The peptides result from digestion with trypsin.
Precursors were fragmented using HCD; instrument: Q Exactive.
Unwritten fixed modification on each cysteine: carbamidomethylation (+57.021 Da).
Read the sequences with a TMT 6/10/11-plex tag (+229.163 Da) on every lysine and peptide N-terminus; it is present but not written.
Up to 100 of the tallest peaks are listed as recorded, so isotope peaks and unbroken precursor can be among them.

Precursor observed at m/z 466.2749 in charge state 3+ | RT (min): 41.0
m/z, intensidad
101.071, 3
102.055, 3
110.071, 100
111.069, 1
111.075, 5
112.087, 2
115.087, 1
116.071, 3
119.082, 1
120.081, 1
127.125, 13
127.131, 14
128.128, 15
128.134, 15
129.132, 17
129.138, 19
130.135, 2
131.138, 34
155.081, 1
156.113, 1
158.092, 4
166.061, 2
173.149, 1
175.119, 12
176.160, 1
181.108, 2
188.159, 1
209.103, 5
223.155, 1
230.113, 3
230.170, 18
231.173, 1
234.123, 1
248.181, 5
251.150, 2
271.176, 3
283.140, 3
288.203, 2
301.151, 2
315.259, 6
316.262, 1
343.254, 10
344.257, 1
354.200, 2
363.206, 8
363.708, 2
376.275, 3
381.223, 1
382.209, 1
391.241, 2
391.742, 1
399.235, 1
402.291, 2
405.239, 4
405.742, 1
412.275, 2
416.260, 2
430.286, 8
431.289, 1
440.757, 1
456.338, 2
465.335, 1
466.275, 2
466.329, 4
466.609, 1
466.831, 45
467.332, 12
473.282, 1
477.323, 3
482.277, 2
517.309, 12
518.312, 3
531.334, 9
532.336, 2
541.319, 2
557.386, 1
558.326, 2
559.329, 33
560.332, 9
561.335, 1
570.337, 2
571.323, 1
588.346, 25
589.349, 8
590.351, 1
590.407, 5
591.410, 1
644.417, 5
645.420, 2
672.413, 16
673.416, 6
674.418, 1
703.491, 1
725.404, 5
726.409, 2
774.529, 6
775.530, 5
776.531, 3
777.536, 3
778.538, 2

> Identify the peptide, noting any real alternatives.
1. LSELHATQLR (confidence 99%)

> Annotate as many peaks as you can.
175.119 y1 +R, 288.203 y2 +L, 416.260 y3 +Q, 517.309 y4 +T, 588.346 y5 +A, 725.404 y6 +H, 363.206 y6++, 343.254 b1 +L, 430.286 b2 +S, 559.329 b3 +E, 672.413 b4 +L, 405.239 b5++ +H, 440.757 b6++ +A, 158.092 y1-NH3, 271.176 y2-NH3, 399.235 y3-NH3, 570.337 y5-H2O, 571.323 y5-NH3, 354.200 y6-H2O++, 412.275 b2-H2O, 541.319 b3-H2O, 482.277 b7-H2O++, 315.259 a1, 402.291 a2, 531.334 a3, 644.417 a4, 466.275 prec+++, 181.108 internal HA-CO, 209.103 internal HA, 223.155 internal LH-CO, 230.113 internal TQ, 251.150 internal LH, 283.140 internal ATQ-H2O, 301.151 internal ATQ, 101.071 imm. Q, 102.055 imm. E, 110.071 imm. H, 112.087 imm. R-NH3, 230.170 cleaved tag, 127.125 reporter, 127.131 reporter, 128.128 reporter, 128.134 reporter, 129.132 reporter, 129.138 reporter, 130.135 reporter, 131.138 reporter, 111.075 imm. H isotope, 231.173 cleaved tag isotope, 316.262 a1 isotope, 344.257 b1 isotope, 363.708 y6++ isotope, 405.742 b5++ isotope, 431.289 b2 isotope, 466.609 prec+++ isotope, 518.312 y4 isotope, 532.336 a3 isotope, 560.332 b3 isotope, 561.335 b3 2nd isotope, 589.349 y5 isotope, 590.351 y5 2nd isotope, 645.420 a4 isotope, 673.416 b4 isotope, 674.418 b4 2nd isotope, 726.409 y6 isotope

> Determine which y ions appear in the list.
y1, y2, y3, y4, y5 and y6.

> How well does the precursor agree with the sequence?
The error is -0.6 ppm, given a calculated m/z of 466.2752.

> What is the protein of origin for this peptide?
Hemoglobin subunit alpha-B (LOC109201896, A0A669CMU2), residues 211 to 220.

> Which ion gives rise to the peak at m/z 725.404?
That peak, m/z 725.404, is y6: the last 6 residues (HATQLR), charge 1+.